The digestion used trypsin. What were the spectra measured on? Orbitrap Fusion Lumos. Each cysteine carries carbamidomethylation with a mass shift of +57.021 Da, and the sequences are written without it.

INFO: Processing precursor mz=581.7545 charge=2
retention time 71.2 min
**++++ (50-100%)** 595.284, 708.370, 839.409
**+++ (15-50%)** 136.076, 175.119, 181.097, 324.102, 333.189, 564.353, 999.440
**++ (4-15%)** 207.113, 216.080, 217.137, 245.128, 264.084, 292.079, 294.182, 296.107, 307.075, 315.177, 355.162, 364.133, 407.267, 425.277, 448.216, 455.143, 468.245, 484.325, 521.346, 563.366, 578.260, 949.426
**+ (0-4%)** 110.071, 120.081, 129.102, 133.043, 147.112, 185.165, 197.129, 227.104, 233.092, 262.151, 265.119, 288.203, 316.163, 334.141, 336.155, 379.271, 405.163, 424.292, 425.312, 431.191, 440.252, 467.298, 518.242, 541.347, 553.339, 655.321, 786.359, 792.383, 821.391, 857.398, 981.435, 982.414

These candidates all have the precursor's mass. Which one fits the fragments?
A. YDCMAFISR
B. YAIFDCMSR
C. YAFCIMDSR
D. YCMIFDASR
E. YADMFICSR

D: YCMIFDASR. How many b and y ions match? 3 for A, 3 for B, 3 for C, 10 for D and 3 for E.

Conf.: firm, 99%
Peak annotations: 120.081 = imm(F), 133.043 = imm(C(cam)), 136.076 = imm(Y), 175.119 = y1, 262.151 = y2, 264.084 = CM-CO internal, 292.079 = CM internal, 296.107 = a2, 315.177 = y3-H2O, 316.163 = y3-NH3, 324.102 = b2, 333.189 = y3, 334.141 = FDA internal, 405.163 = CMI internal, 431.191 = y4-NH3, 448.216 = y4, 455.143 = b3, 578.260 = y5-NH3, 595.284 = y5, 708.370 = y6, 821.391 = y7-H2O, 839.409 = y7, 981.435 = y8-H2O, 982.414 = y8-NH3, 999.440 = y8